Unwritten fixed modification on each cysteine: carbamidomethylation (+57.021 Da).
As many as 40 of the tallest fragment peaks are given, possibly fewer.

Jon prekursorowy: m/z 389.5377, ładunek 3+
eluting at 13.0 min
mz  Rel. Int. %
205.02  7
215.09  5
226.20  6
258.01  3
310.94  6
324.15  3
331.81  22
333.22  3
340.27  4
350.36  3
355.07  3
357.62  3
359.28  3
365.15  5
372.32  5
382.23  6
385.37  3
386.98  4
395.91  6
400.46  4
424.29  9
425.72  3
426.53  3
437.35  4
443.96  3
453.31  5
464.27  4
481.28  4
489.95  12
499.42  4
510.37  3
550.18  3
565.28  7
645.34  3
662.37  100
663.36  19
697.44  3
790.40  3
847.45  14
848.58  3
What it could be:
  STMGKPQRVY | confident, 99%
Mods: none
Elemental formula: C50H83N15O15S
Share of listed intensity explained: 63%
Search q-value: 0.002
Ion assignments: 331.81 y5^2 | 424.29 y7^2 | 437.35 y3 | 489.95 y8^2 | 565.28 y4 | 645.34 y5-NH3 | 662.37 y5 | 663.36 y5 iso1 | 790.40 y6 | 847.45 y7 | 848.58 y7 iso1

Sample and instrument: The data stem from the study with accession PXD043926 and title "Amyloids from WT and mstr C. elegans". Organism of origin: Caenorhabditis elegans. The peptides come from proteins digested with trypsin. The instrument was Orbitrap Fusion Lumos, and the fragmentation method was HCD. Low-resolution MS/MS; allow 0.5 m/z on fragment masses.